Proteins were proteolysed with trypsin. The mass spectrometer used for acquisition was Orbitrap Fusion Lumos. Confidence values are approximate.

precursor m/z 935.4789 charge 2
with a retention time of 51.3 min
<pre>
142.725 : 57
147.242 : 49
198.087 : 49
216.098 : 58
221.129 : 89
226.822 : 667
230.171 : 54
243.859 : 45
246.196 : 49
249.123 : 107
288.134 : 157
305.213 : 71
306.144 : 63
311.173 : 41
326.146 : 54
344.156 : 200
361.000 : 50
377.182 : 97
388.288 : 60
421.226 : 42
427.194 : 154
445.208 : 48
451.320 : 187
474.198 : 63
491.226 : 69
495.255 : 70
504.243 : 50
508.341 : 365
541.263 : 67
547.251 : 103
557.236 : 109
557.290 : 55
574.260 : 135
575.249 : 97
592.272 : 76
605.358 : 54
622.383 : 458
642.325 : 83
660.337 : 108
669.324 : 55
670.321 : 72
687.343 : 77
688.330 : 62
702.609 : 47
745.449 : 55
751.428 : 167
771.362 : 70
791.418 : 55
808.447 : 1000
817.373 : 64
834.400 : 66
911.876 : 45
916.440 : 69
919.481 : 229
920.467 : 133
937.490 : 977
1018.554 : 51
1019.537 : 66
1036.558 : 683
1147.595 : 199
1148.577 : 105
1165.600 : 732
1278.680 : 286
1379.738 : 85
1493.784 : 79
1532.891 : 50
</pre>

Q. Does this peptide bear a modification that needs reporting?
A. Yes, a TMTpro tag on K15.

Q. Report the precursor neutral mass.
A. Evaluating 2 × (m/z − 1.00728) gives 1868.943 Da.

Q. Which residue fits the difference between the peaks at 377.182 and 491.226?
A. Difference 114.044, in line with asparagine (N) (residue mass 114.043).

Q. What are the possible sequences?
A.
1) FTGANTLEVEGENGK[+304.2071], 99%

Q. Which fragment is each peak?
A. int NT-H2O (198.087); int NT (216.098); a2 (221.129); b2 (249.123); b3-H2O (288.134); tag ion (305.213); b3 (306.144); int TGAN (344.156); b4 (377.182); y1 (451.320); b5-NH3 (474.198); b5 (491.226); y2 (508.341); b6-H2O (574.260); b6-NH3 (575.249); b6 (592.272); y3-NH3 (605.358); y3 (622.383); b7-H2O (687.343); b7-NH3 (688.330); y4 (751.428); y5-NH3 (791.418); y5 (808.447); b8-NH3 (817.373); b8 (834.400); b9-NH3 (916.440); y6-H2O (919.481); y6-NH3 (920.467); y6 (937.490); y7-H2O (1018.554); y7-NH3 (1019.537); y7 (1036.558); y8-H2O (1147.595); y8-NH3 (1148.577); y8 (1165.600); y9 (1278.680); y10 (1379.738); y11 (1493.784)

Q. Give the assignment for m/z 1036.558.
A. The signal at m/z 1036.558 is annotated y7: the last 7 residues (VEGENGK), charge 1+.

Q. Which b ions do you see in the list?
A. b2, b3, b4, b5, b6 and b8.